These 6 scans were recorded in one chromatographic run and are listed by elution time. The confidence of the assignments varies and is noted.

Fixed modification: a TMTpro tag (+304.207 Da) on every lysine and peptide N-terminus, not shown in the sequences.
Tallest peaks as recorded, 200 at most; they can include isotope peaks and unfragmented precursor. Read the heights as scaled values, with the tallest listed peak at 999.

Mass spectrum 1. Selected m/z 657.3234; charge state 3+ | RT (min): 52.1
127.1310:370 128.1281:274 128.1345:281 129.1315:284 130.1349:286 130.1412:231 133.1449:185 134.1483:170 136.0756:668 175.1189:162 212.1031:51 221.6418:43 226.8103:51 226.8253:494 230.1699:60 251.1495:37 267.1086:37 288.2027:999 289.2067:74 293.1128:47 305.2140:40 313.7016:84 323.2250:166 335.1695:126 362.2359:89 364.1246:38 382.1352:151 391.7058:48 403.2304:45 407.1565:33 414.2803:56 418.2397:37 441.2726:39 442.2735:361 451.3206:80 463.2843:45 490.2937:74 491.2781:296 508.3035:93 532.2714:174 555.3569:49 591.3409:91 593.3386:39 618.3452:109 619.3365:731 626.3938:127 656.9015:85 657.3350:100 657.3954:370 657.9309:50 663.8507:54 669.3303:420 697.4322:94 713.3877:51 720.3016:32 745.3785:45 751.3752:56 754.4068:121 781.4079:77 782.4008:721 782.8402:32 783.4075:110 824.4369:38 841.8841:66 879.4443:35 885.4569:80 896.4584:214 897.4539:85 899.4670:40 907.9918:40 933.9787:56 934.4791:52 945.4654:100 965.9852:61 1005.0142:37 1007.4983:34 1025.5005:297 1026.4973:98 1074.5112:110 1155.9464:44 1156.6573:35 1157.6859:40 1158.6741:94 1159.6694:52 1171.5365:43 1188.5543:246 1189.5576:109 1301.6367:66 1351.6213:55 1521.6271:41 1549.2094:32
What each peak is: {"175.1189": "y(1)+ +R", "288.2027": "y(2)+ +I", "403.2304": "y(3)+ +D", "532.2714": "y(4)+ +E", "669.3303": "y(5)+ +H", "335.1695": "y(5)++", "896.4584": "y(7)+ +NL", "1025.5005": "y(8)+ +E", "1351.6213": "y(10)+ +YY", "362.2359": "b(1)+ +G", "491.2781": "b(2)+ +Q(deam)", "619.3365": "b(3)+ +Q", "782.4008": "b(4)+ +Y", "945.4654": "b(5)+ +Y", "1074.5112": "b(6)+ +E", "1188.5543": "b(7)+ +N", "1301.6367": "b(8)+ +L", "841.8841": "b(11)++ +HED", "1007.4983": "y(8)-H2O+", "463.2843": "a(2)+", "591.3409": "a(3)+", "754.4068": "a(4)+", "251.1495": "internal-LH", "267.1086": "internal-HE", "293.1128": "internal-YE", "364.1246": "internal-HED-H2O", "382.1352": "internal-HED", "407.1565": "internal-YEN", "136.0756": "imm. Y", "305.2140": "whole tag", "127.1310": "reporter ion", "128.1281": "reporter ion", "128.1345": "reporter ion", "129.1315": "reporter ion", "130.1349": "reporter ion", "130.1412": "reporter ion", "133.1449": "reporter ion", "134.1483": "reporter ion", "289.2067": "y(2)+ M+1", "783.4075": "b(4)+ M+1", "897.4539": "y(7)+ M+1", "1026.4973": "y(8)+ M+1", "1189.5576": "b(7)+ M+1"}
Ranking:
* GQ(deam)QYYENLHEDIR 75%
* GQQ(deam)YYENLHEDIR 25%

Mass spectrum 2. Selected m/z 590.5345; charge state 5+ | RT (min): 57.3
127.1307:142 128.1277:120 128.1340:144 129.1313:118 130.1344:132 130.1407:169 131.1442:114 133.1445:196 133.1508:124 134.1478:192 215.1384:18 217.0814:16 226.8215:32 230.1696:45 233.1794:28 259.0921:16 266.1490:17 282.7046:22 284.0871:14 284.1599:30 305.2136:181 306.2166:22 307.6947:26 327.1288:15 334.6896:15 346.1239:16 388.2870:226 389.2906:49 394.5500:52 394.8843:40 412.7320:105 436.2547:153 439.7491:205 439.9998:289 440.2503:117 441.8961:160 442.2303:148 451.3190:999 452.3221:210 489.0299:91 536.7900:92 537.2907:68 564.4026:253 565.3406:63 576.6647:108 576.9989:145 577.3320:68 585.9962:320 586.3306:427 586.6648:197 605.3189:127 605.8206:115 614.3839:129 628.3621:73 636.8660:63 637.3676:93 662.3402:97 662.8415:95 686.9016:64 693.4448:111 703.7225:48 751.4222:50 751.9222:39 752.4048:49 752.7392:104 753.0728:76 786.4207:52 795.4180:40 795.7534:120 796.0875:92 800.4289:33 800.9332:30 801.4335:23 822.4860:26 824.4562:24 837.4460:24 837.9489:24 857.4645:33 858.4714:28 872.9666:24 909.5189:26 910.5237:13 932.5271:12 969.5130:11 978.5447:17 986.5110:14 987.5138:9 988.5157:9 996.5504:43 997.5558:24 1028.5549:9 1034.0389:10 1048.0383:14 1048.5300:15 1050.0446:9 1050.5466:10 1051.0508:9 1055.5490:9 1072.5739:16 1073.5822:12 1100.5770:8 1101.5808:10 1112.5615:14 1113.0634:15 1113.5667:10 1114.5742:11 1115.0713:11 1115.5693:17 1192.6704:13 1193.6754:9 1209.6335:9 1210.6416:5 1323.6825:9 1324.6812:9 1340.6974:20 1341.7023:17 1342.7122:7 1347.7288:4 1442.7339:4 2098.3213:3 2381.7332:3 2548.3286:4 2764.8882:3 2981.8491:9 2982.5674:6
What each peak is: {"451.3190": "y(1)+ +K", "564.4026": "y(2)+ +I", "282.7046": "y(2)++", "693.4448": "y(3)+ +E", "822.4860": "y(4)+ +E", "909.5189": "y(5)+ +S", "996.5504": "y(6)+ +S", "1192.6704": "y(8)+ +PV", "824.4562": "b(4)+", "412.7320": "b(4)++", "1072.5739": "b(6)+ +FT", "536.7900": "b(6)++", "1209.6335": "b(7)+ +H", "605.3189": "b(7)++", "1323.6825": "b(8)+ +N", "662.3402": "b(8)++", "441.8961": "b(8)+++", "585.9962": "b(9)+++ +K", "752.4048": "b(14)+++", "795.4180": "b(15)+++ +E", "978.5447": "y(6)-H2O+", "1055.5490": "b(6)-NH3+", "217.0814": "internal-SE", "259.0921": "internal-EE", "266.1490": "internal-PVS-H2O", "284.1599": "internal-PVS", "346.1239": "internal-SEE", "305.2136": "whole tag", "127.1307": "reporter ion", "128.1277": "reporter ion", "128.1340": "reporter ion", "129.1313": "reporter ion", "130.1344": "reporter ion", "130.1407": "reporter ion", "131.1442": "reporter ion", "133.1445": "reporter ion", "133.1508": "reporter ion", "134.1478": "reporter ion", "306.2166": "whole tag M+1", "442.2303": "b(8)+++ M+1", "452.3221": "y(1)+ M+1", "537.2907": "b(6)++ M+1", "586.3306": "b(9)+++ M+1", "586.6648": "b(9)+++ M+2", "605.8206": "b(7)++ M+1", "662.8415": "b(8)++ M+1", "752.7392": "b(14)+++ M+1", "753.0728": "b(14)+++ M+2", "795.7534": "b(15)+++ M+1", "796.0875": "b(15)+++ M+2", "910.5237": "y(5)+ M+1", "997.5558": "y(6)+ M+1", "1073.5822": "b(6)+ M+1", "1193.6754": "y(8)+ M+1", "1210.6416": "b(7)+ M+1", "1324.6812": "b(8)+ M+1"}
Ranking:
* TRFDFTHNKPVSSEEIK as its M+1 isotope 99%
Modifications: only the fixed ones
Intensity explained: 67%
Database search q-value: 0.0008
Order not shown by the fragments: T1-D4, F5-T6, P10-V11

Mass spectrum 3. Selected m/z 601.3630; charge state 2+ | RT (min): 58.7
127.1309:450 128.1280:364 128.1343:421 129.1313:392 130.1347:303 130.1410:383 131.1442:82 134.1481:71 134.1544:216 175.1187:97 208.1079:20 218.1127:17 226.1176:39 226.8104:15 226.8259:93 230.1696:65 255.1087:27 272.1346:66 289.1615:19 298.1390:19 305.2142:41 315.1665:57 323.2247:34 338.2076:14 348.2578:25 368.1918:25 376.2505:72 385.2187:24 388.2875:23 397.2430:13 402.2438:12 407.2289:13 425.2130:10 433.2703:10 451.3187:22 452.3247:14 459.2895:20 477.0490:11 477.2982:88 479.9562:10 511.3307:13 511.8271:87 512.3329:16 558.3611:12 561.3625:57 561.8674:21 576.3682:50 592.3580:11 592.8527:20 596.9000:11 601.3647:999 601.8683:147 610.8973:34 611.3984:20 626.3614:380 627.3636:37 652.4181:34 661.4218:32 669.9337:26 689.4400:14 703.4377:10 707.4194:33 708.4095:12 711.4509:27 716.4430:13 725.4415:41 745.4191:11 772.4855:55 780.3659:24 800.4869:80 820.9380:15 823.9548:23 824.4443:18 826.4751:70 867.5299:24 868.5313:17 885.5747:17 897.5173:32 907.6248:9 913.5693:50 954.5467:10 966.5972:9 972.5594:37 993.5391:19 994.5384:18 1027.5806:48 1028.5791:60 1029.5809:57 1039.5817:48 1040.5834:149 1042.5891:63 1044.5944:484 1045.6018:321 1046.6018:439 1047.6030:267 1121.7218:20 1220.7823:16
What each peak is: {"175.1187": "y(1)+ +R", "289.1615": "y(2)+ +N", "402.2438": "y(3)+ +L", "626.3614": "y(5)+ +E(-h2o)L", "826.4751": "y(7)+ +TV", "376.2505": "b(1)+ +A", "477.2982": "b(2)+ +T", "576.3682": "b(3)+ +V", "800.4869": "b(5)+ +E(-h2o)L", "913.5693": "b(6)+ +L", "272.1346": "y(2)-NH3+", "385.2187": "y(3)-NH3+", "707.4194": "y(6)-H2O+", "708.4095": "y(6)-NH3+", "459.2895": "b(2)-H2O+", "558.3611": "b(3)-H2O+", "348.2578": "a(1)+", "772.4855": "a(5)+", "885.5747": "a(6)+", "592.3580": "p-H2O++", "592.8527": "p-NH3++", "601.3647": "p++", "338.2076": "internal-E(-h2o)LL", "305.2142": "whole tag", "127.1309": "reporter ion", "128.1280": "reporter ion", "128.1343": "reporter ion", "129.1313": "reporter ion", "130.1347": "reporter ion", "130.1410": "reporter ion", "131.1442": "reporter ion", "134.1481": "reporter ion", "134.1544": "reporter ion", "601.8683": "p++ M+1", "627.3636": "y(5)+ M+1"}
Ranking:
* ATVE(-h2o)LLNR 90%
Modifications: dehydration on E4
Intensity explained: 61%
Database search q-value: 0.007
Order not shown by the fragments: E4-L5

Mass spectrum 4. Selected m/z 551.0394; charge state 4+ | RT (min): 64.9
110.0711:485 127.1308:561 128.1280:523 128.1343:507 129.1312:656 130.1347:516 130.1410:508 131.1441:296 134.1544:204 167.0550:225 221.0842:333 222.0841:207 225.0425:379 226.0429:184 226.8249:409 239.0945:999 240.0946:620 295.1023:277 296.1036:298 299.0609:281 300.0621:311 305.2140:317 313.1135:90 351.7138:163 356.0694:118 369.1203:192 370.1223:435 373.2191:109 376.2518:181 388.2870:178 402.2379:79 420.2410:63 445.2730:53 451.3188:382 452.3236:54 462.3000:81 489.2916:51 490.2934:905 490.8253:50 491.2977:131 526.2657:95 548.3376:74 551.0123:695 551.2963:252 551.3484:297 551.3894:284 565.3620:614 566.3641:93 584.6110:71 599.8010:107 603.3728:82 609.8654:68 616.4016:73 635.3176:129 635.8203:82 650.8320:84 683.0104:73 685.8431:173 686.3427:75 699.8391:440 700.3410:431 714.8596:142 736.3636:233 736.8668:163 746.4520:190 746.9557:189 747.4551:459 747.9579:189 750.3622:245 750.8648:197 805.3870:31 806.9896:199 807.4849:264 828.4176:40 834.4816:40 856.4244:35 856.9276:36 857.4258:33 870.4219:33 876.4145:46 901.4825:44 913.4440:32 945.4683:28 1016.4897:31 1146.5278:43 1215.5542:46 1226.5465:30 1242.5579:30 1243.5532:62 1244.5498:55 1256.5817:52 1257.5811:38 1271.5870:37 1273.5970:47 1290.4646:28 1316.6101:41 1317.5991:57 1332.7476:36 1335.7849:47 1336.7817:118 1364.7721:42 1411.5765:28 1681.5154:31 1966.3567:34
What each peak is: {"451.3188": "y(1)+ +K", "565.3620": "y(2)+ +N", "351.7138": "y(3)++ +H", "402.2379": "y(4)++ +T", "650.8320": "y(8)++", "714.8596": "y(9)++ +Q", "856.4244": "y(11)++ +PW", "913.4440": "y(12)++ +N", "376.2518": "b(1)+ +A", "490.2934": "b(2)+ +N", "901.4825": "b(5)+ +PWQ", "548.3376": "y(2)-NH3+", "462.3000": "a(2)+", "110.0711": "imm. H", "305.2140": "whole tag", "127.1308": "reporter ion", "128.1280": "reporter ion", "128.1343": "reporter ion", "129.1312": "reporter ion", "130.1347": "reporter ion", "130.1410": "reporter ion", "131.1441": "reporter ion", "134.1544": "reporter ion", "452.3236": "y(1)+ M+1", "491.2977": "b(2)+ M+1", "566.3641": "y(2)+ M+1", "856.9276": "y(11)++ M+1", "857.4258": "y(11)++ M+2"}
Ranking:
* ANPWQQFAETHNK plus a sodium ion in place of a proton (+21.982 Da), site not determined 90%

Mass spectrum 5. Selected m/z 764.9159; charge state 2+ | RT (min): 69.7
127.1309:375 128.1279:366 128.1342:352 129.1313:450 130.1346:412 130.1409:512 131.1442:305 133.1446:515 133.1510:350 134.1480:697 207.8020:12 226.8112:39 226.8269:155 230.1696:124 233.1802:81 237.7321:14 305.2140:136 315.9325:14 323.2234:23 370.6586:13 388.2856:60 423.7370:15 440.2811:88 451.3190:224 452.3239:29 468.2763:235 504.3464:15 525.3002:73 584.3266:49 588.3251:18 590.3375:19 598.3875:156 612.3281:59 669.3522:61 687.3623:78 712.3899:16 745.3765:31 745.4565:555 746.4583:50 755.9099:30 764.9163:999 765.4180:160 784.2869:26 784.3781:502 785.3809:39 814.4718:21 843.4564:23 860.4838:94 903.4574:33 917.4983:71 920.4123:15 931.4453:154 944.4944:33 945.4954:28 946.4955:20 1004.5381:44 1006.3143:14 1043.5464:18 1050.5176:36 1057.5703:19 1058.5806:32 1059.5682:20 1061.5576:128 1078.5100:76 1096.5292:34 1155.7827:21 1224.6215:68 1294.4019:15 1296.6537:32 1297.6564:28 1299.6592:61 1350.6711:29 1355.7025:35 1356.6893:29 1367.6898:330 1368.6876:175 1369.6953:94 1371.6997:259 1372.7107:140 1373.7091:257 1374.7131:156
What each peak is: {"451.3190": "y(1)+ +K", "598.3875": "y(2)+ +F", "745.4565": "y(3)+ +F", "860.4838": "y(4)+ +N(deam)", "917.4983": "y(5)+ +G", "1004.5381": "y(6)+ +S", "1061.5576": "y(7)+ +G", "468.2763": "b(1)+ +Y", "525.3002": "b(2)+ +G", "612.3281": "b(3)+ +S", "669.3522": "b(4)+ +G", "784.3781": "b(5)+ +N(deam)", "931.4453": "b(6)+ +F", "1078.5100": "b(7)+ +F", "843.4564": "y(4)-NH3+", "1043.5464": "y(7)-H2O+", "440.2811": "a(1)+", "903.4574": "a(6)+", "1050.5176": "a(7)+", "755.9099": "p-H2O++", "764.9163": "p++", "305.2140": "whole tag", "127.1309": "reporter ion", "128.1279": "reporter ion", "128.1342": "reporter ion", "129.1313": "reporter ion", "130.1346": "reporter ion", "130.1409": "reporter ion", "131.1442": "reporter ion", "133.1446": "reporter ion", "133.1510": "reporter ion", "134.1480": "reporter ion", "452.3239": "y(1)+ M+1", "746.4583": "y(3)+ M+1", "765.4180": "p++ M+1", "785.3809": "b(5)+ M+1"}
Ranking:
* YGSGN(deam)FFK 99%
Modifications: deamidation on N5
Intensity explained: 75%
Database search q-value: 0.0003
Order not shown by the fragments: none

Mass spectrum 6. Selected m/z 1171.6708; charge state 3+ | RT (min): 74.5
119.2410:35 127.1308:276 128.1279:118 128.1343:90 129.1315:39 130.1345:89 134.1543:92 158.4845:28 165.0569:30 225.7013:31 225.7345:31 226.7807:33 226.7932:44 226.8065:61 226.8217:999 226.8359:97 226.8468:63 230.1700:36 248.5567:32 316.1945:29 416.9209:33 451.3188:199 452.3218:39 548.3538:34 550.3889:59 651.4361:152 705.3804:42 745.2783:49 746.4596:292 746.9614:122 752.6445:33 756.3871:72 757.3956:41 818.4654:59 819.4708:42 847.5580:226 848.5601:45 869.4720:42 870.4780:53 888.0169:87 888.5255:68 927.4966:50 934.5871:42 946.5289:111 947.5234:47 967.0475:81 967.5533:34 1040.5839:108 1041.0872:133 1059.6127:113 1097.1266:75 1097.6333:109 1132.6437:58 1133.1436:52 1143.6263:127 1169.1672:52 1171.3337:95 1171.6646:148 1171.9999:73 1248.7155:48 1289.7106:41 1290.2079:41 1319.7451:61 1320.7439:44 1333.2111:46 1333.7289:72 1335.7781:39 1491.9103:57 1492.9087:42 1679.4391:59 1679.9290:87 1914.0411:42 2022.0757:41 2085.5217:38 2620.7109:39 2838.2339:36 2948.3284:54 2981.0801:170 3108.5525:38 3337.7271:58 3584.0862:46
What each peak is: {"451.3188": "y(1)+ +K", "550.3889": "y(2)+ +V", "651.4361": "y(3)+ +T", "847.5580": "y(5)+ +PV", "934.5871": "y(6)+ +S", "1248.7155": "y(9)+ +ANE", "1319.7451": "y(10)+ +A", "705.3804": "b(4)+", "818.4654": "b(5)+ +L", "946.5289": "b(6)+ +Q", "1059.6127": "b(7)+ +L", "1491.9103": "b(8)+ +K", "746.4596": "b(8)++", "888.0169": "b(11)++ +PGE", "967.0475": "b(13)++ +SA", "1040.5839": "b(14)++ +F", "1097.1266": "b(15)++ +I", "1132.6437": "b(16)++ +A", "1289.7106": "b(19)++ +ANE", "1333.2111": "b(20)++ +S", "1171.3337": "p+++", "127.1308": "reporter ion", "128.1279": "reporter ion", "128.1343": "reporter ion", "129.1315": "reporter ion", "130.1345": "reporter ion", "134.1543": "reporter ion", "452.3218": "y(1)+ M+1", "746.9614": "b(8)++ M+1", "819.4708": "b(5)+ M+1", "848.5601": "y(5)+ M+1", "888.5255": "b(11)++ M+1", "967.5533": "b(13)++ M+1", "1041.0872": "b(14)++ M+1", "1097.6333": "b(15)++ M+1", "1133.1436": "b(16)++ M+1", "1171.6646": "p+++ M+1", "1171.9999": "p+++ M+2", "1290.2079": "b(19)++ M+1", "1320.7439": "y(10)+ M+1", "1492.9087": "b(8)+ M+1"}
Ranking:
* GSQQLQLKPGESAFIAANESPVTVK as its M+1 isotope 99%
Modifications: only the fixed ones
Intensity explained: 56%
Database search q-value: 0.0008
Order not shown by the fragments: G1-Q4, P9-E11, S12-A13, A17-E19, P21-V22

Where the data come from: The peptides result from digestion with trypsin. The spectra were recorded on Orbitrap Fusion Lumos.